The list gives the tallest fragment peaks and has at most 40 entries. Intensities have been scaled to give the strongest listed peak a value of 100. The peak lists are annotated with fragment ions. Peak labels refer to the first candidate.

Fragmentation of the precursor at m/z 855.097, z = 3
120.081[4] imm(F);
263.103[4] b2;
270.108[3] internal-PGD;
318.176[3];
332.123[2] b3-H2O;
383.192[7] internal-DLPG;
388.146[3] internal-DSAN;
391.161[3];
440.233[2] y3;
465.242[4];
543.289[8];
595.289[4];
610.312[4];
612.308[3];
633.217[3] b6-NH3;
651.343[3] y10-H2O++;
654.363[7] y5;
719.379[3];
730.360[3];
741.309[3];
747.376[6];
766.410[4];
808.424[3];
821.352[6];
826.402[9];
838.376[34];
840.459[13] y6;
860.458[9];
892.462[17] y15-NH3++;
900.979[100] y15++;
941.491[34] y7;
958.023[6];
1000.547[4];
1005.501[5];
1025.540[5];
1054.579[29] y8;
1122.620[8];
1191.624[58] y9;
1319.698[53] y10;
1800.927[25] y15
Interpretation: FDSANDLPGDLVQHLTWTLHQR - 90%
Elemental formula: C114H171N33O35
Calculated mass: 2562.2615 Da
Order not fixed by the main ion series: F1-D2, S3-L7, P8-V12, T18-L19, H20-R22

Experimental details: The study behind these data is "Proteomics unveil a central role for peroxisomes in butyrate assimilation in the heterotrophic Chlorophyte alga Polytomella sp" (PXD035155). The sample originates from Polytomella sp. SAG 198.80. The peptides come from proteins digested with trypsin. What were the spectra measured on? Q Exactive HF.